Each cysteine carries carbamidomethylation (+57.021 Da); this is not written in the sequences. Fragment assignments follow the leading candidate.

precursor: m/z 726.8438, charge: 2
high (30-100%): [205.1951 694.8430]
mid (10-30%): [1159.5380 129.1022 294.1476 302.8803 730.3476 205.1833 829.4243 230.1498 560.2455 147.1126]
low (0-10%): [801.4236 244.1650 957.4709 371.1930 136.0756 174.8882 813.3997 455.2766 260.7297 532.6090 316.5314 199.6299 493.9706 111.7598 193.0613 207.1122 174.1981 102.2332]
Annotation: {"147.1126": "y1 +K", "294.1476": "y2 +M[+15.9949]", "560.2455": "b4", "730.3476": "b6 +AV", "829.4243": "b7 +V", "957.4709": "b8 +Q", "1159.5380": "b10 +SD", "129.1022": "y1-H2O", "230.1498": "y2-CH4SO", "801.4236": "a7", "694.8430": "parent-CH4SO++"}
Proposed sequence: [+26.0157]-RFDDAVVQSDM[+15.9949]K (0.65)

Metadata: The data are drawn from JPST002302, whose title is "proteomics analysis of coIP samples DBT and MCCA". Origin (species): Mus musculus. Peptides were produced with trypsin as the protease. Instrument and fragmentation method: Q Exactive, HCD.